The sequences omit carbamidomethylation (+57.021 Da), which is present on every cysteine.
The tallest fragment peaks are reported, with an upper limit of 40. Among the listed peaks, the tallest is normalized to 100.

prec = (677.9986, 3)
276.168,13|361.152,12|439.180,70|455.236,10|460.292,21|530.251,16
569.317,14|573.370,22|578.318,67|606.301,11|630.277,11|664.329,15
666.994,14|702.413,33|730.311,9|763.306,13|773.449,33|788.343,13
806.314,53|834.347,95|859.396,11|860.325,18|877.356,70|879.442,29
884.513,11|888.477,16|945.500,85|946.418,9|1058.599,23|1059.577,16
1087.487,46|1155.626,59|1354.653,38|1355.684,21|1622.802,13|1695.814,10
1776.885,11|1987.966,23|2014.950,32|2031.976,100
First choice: [Carbamyl]-AGTHDSHGAPLGDAEIALTR - 0.85
PTMs: carbamylation on the N-terminus | Calculated monoisotopic mass: 2030.9770 Da | Precursor mass error: -1.5 ppm | Explained intensity: 64% | Protein: Transketolase 1 (tktA, P27302) | Protein positions: 255-274 | Neutral mass: 2030.974 Da | Order not fixed by the main ion series: A1-H4, D5-G8, A17-L18, T19-R20
Labelled peaks:
276.168,13 (y2)|361.152,12 (?)|439.180,70 (b9++)|455.236,10 (?)|460.292,21 (y4)|530.251,16 (?)
569.317,14 (y11-H2O++)|573.370,22 (y5)|578.318,67 (y11++)|606.301,11 (?)|630.277,11 (b13++)|664.329,15 (?)
666.994,14 (?)|702.413,33 (y6)|730.311,9 (b15++)|763.306,13 (?)|773.449,33 (y7)|788.343,13 (?)
806.314,53 (b8)|834.347,95 (?)|859.396,11 (?)|860.325,18 (?)|877.356,70 (b9)|879.442,29 (?)
884.513,11 (?)|888.477,16 (y8)|945.500,85 (y9)|946.418,9 (?)|1058.599,23 (y10)|1059.577,16 (?)
1087.487,46 (b11)|1155.626,59 (y11)|1354.653,38 (?)|1355.684,21 (?)|1622.802,13 (y16)|1695.814,10 (?)
1776.885,11 (?)|1987.966,23 (?)|2014.950,32 (?)|2031.976,100 (precursor)

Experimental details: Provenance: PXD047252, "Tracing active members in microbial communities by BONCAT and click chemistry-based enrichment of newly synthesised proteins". Organisms in this study: Saccharomyces cerevisiae and Escherichia coli str. K-12 substr. W3110. Recorded for this sample: extract: newly synthesised protein eluate (amino acid-blocked streptavidin beads). Proteins were subjected to digestion with trypsin. The instrument in this experiment was Bruker Daltonics timsTOF series.